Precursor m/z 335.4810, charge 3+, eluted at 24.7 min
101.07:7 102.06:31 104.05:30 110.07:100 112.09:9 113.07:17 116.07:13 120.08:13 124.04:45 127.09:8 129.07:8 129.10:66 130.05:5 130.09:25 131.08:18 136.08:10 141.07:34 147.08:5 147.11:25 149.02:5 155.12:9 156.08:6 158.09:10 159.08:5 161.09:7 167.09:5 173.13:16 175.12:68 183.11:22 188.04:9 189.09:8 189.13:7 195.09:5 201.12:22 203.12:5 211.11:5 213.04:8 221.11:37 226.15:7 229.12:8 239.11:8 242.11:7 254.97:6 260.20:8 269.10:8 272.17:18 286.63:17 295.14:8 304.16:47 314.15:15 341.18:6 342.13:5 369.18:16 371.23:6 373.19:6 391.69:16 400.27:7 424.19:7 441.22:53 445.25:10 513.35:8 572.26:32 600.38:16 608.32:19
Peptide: GM(+15.99)EVMHER
Estimated probability: 95%
Calculated monoisotopic mass: 1003.4215 Da
Matched intensity: 48%
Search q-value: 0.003
Species: Arabidopsis thaliana
Cleavage: one end was not made by the enzyme
Peak labels:
| m/z | ion |
|---|---|
| 102.06 | imm. E |
| 104.05 | imm. M |
| 110.07 | imm. H |
| 112.09 | imm. R-NH3 |
| 141.07 | b2-CH4SO |
| 158.09 | y1-NH3 |
| 175.12 | y1 |
| 221.11 | y3++ |
| 286.63 | y4++ |
| 304.16 | y2 |
| 314.15 | precursor-CH4SO+++ |
| 369.18 | b4-CH4SO |
| 391.69 | y6-H2O++ |
| 424.19 | y3-NH3 |
| 441.22 | y3 |
| 572.26 | y4 |

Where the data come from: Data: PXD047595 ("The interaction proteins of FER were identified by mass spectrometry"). Source organism: Arabidopsis thaliana. The enzyme used for digestion was trypsin. The spectra come from Q Exactive Plus, and fragmentation was by HCD.